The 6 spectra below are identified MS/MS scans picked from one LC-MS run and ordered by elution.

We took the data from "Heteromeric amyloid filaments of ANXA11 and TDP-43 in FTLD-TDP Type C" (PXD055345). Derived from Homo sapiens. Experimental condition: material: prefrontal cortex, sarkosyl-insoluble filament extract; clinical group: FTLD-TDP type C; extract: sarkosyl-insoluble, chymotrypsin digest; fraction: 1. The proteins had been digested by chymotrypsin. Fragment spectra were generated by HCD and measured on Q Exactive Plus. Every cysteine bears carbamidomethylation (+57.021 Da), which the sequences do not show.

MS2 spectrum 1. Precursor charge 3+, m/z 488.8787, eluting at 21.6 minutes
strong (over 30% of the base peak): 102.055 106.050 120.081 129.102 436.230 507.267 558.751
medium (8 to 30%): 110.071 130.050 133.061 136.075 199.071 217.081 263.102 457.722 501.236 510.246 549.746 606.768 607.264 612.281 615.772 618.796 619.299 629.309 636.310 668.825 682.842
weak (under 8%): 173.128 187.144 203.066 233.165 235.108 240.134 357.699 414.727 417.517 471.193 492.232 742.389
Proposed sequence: FDKHTLGDSDNES
Match probability: 99%
Chemical formula: C60H89N17O26
Backbone bonds with an ion: 8 of 12
Residues the ladder does not order: F1-D2, K3-T5, G7-D8
Peak annotations:
Imm-E: 102.06
y1: 106.05
Imm-H: 110.07
Imm-F: 120.08
internal-DS: 203.07
y2-H2O: 217.08
a2: 235.11
b2: 263.10
b8++: 457.72
b9-H2O++: 492.23
b9++: 501.24
b4-H2O: 510.25
b10-H2O++: 549.75
b10++: 558.75
b11-H2O++: 606.77
b11-NH3++: 607.26
b5-NH3: 612.28
b11++: 615.77
b5: 629.31
b6: 742.39

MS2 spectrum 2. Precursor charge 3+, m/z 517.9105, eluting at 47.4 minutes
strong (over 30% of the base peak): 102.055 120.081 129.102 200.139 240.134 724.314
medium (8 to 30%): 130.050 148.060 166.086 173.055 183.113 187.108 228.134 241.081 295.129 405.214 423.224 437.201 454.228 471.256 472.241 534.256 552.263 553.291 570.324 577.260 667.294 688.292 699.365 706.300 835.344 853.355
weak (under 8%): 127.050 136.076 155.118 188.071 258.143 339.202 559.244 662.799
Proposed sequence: NLKDVEEGDEKFE
Match probability: 99%
Chemical formula: C66H102N16O27
Backbone bonds with an ion: 10 of 12
Residues the ladder does not order: N1-L2, K3-D4
Peak annotations:
Imm-E: 102.06
Imm-F: 120.08
y1-H2O: 130.05
y1: 148.06
internal-GD: 173.06
a2: 200.14
b2: 228.13
internal-EK-H2O: 240.13
internal-EK: 258.14
y2: 295.13
b3-NH3: 339.20
y3-H2O: 405.21
y3: 423.22
b4-NH3: 454.23
b4: 471.26
internal-KDVE: 472.24
y4-H2O: 534.26
y4: 552.26
b5: 570.32
y11++: 662.80
y5: 667.29
b6: 699.37
y6-H2O: 706.30
y6: 724.31
y7-H2O: 835.34
y7: 853.36

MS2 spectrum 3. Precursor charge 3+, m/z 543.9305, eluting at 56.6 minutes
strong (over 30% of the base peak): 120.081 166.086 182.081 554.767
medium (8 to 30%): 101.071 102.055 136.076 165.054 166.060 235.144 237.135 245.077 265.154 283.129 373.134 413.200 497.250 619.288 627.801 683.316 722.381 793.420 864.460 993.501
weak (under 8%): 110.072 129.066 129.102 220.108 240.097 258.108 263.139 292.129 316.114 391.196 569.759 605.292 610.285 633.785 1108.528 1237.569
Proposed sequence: VHDKELAAEDEQVF
Match probability: 99%
Chemical formula: C71H108N18O26
Backbone bonds with an ion: 9 of 13
Residues the ladder does not order: V1-H2, D3-L6
Peak annotations:
Imm-Q: 101.07
Imm-E: 102.06
Imm-H: 110.07
Imm-F: 120.08
y1: 166.09
b2: 237.14
internal-EQ-H2O: 240.10
internal-ED: 245.08
internal-EQ: 258.11
y2: 265.15
internal-AED: 316.11
internal-DEQ: 373.13
b9++: 497.25
b10++: 554.77
b11-H2O++: 610.29
b11++: 619.29
b12++: 683.32
b6: 722.38
b7: 793.42
b8: 864.46
b9: 993.50
b10: 1108.53
b11: 1237.57

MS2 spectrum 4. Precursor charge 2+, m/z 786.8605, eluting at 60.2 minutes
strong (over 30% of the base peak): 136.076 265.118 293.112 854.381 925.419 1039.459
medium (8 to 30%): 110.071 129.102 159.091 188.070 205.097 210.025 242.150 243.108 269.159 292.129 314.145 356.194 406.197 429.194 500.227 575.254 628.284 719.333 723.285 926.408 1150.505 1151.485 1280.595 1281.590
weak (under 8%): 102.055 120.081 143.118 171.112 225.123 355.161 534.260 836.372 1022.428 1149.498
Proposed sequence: YEIQNAPEQACHL
Match probability: 99%
Chemical formula: C67H101N19O23S
Backbone bonds with an ion: 9 of 12
Residues the ladder does not order: Y1-E2, P7-E8, H12-L13
Peak annotations:
Imm-E: 102.06
Imm-H: 110.07
Imm-Y: 136.08
internal-IQ: 242.15
internal-QN: 243.11
a2: 265.12
y2: 269.16
b2: 293.11
internal-QNA: 314.15
internal-PEQ: 355.16
internal-IQN: 356.19
b3: 406.20
y3: 429.19
y4: 500.23
b4: 534.26
y10-H2O++: 575.25
y5: 628.28
b6: 719.33
internal-PEQACH: 723.29
y7-H2O: 836.37
y7: 854.38
y8: 925.42
y9-NH3: 1022.43
y9: 1039.46
y10-H2O: 1149.50
y10-NH3: 1150.51
y11: 1280.60
y11 13C: 1281.59

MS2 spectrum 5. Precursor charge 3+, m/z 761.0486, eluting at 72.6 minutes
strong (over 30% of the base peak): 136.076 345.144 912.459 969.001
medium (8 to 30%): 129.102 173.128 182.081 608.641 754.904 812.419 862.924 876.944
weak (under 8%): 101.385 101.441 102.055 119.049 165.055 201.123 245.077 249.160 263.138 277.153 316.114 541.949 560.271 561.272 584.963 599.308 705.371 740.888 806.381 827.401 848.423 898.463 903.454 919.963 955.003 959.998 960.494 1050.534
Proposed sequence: KGPAPRETKDTDIVDEAIYY
Match probability: 90%
Chemical formula: C101H157N25O35
Backbone bonds with an ion: 7 of 19
Residues the ladder does not order: K1-I13
Peak annotations:
Imm-E: 102.06
Imm-Y: 136.08
y1: 182.08
internal-DE: 245.08
internal-IY-CO: 249.16
internal-IY: 277.15
internal-DEA: 316.11
y2: 345.14
b13++: 705.37
b14++: 754.90
b15++: 812.42
b16++: 876.94
b17-H2O++: 903.45
b17++: 912.46
b18-H2O++: 960.00
b18-NH3++: 960.49
b18++: 969.00
b19++: 1050.53

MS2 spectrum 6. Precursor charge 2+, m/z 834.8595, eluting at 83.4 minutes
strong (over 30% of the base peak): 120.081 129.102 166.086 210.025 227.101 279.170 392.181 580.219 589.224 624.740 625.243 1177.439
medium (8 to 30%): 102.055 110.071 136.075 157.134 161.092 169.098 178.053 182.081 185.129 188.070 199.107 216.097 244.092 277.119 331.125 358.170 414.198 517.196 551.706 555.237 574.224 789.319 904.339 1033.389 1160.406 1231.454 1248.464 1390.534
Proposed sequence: LGNECSQDESGAAAIF
Match probability: 99%
Chemical formula: C68H105N19O28S
Backbone bonds with an ion: 9 of 15
Residues the ladder does not order: L1-E4, S6-Q7, S10-G11
Peak annotations:
Imm-E: 102.06
Imm-F: 120.08
y1: 166.09
internal-SGA: 216.10
y2: 279.17
internal-SQD: 331.13
b4: 414.20
b5: 574.22
b7: 789.32
b8: 904.34
b9: 1033.39
b11-NH3: 1160.41
b11: 1177.44
b12-NH3: 1231.45
b12: 1248.46
b14: 1390.53